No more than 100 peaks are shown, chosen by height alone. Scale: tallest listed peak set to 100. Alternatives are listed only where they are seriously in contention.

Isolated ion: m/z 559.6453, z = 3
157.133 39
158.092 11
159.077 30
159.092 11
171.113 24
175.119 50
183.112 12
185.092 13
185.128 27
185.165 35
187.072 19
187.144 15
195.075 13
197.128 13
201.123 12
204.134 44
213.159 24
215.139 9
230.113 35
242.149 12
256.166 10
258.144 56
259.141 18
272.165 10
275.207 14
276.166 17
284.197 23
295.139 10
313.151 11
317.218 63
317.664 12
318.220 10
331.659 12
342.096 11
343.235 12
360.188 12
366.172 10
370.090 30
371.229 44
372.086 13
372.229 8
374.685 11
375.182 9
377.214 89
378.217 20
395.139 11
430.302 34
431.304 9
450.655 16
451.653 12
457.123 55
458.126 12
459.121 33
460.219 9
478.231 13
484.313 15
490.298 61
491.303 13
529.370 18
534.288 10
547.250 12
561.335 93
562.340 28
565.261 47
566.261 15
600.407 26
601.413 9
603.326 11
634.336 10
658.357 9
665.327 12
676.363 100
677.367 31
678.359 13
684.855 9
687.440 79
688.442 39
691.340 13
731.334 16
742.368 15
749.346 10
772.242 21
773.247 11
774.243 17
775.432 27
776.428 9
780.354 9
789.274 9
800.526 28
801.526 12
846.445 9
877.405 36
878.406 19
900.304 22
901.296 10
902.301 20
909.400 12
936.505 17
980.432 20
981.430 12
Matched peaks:
y2 +GK	204.134
y3 +L	317.218
y4 +I	430.302
y5 +V	529.370
y6 +A	600.407
y7 +S	687.440
y8 +I	800.526
b2 +GE	187.072
b4 +KY	478.231
b5 +S	565.261
b6²⁺ +P	331.659
b7 +S	749.346
b8 +Q	877.405
b4-H2O	460.219
b5-H2O	547.250
b7-H2O	731.334
b7-H2O²⁺	366.172
a2	159.077
internal SAV	258.144
internal AVI	284.197
internal PSQ-H2O	295.139
internal PSQ	313.151
internal ISAV	371.229
y3 isotope	318.220
internal ISAV isotope	372.229
y4 isotope	431.304
b5 isotope	566.261
y6 isotope	601.413
y7 isotope	688.442
y8 isotope	801.526
b8 isotope	878.406
Suggested sequence: GEKYSPSQISAVILGK (confident)
Precursor error: -0.2 ppm
Matched intensity: 35%
Bonds covered: 12 of 15
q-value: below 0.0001
Species: Ruegeria pomeroyi
Residues the ladder does not order: G1-E2, K3-Y4, G15-K16

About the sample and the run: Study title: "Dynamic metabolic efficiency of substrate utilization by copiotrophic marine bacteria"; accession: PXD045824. The study covers Alteromonas macleodii and Ruegeria pomeroyi DSS-3. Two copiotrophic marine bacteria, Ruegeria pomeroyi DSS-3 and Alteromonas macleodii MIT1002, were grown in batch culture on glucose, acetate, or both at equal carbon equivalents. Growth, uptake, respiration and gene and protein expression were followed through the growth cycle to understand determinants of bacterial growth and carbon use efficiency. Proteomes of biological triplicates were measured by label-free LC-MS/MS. Conditions of this sample: strain: DSS-3; material: cells; medium: acetate. Digest: trypsin. Instrument for these spectra: Orbitrap Fusion.